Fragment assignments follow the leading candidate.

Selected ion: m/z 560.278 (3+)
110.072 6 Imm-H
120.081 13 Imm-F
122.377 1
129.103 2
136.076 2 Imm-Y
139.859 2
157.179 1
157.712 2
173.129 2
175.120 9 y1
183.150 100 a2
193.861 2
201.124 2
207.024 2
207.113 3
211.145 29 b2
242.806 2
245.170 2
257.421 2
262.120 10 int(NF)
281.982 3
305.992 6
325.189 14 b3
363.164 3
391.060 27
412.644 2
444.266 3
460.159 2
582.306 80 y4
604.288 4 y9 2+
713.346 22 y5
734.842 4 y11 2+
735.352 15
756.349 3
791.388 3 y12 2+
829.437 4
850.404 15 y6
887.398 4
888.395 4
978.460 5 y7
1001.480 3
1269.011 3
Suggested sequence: PINFTQQHMPYFR, probability 0.99
Chemical formula: C78H111N21O19S
Monoisotopic mass: 1677.8086 Da
Source protein: Sentrin-specific protease 1 (SENP1, Q9P0U3)
Protein positions: 619-631
Order taken from the database: T5-Q6, P10-F12

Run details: Sample origin: Homo sapiens. The protease here was trypsin. For these spectra the fragmentation method was HCD.